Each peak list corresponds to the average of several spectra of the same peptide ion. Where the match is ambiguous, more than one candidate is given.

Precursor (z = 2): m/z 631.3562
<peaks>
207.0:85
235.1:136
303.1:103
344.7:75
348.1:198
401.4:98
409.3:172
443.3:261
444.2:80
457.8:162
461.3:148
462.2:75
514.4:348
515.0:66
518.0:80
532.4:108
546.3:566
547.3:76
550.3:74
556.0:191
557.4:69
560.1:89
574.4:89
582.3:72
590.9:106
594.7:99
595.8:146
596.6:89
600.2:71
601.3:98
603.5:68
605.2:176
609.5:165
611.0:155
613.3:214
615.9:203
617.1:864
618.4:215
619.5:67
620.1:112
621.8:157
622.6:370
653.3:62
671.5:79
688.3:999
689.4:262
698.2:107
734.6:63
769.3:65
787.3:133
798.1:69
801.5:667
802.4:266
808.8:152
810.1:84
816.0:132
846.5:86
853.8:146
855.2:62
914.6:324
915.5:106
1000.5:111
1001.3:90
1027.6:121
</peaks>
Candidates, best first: {"SFILLAAHFSR": 0.99}
Modified residues: none
Theoretical neutral mass: 1260.6979 Da
Protein's organism: Schizosaccharomyces pombe
Stretches of unproven order: S1-F2, S10-R11
Ion assignments:
* 207.0 = a2
* 235.1 = b2
* 344.7 = y6++
* 348.1 = b3
* 401.4 = y7++
* 409.3 = y3
* 443.3 = b4-H2O
* 444.2 = b4-H2O iso1
* 457.8 = y8++
* 461.3 = b4
* 514.4 = y9++
* 546.3 = y4
* 547.3 = y4 iso1
* 557.4 = b5-NH3
* 574.4 = b5
* 600.2 = y5-NH3
* 617.1 = y5
* 622.6 = p-H2O++
* 671.5 = y6-NH3
* 688.3 = y6
* 689.4 = y6 iso1
* 801.5 = y7
* 802.4 = y7 iso1
* 914.6 = y8
* 915.5 = y8 iso1
* 1000.5 = b9
* 1027.6 = y9

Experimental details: Species: Schizosaccharomyces pombe. The method of fragmentation was CID. Low-resolution MS/MS; allow 0.5 m/z on fragment masses.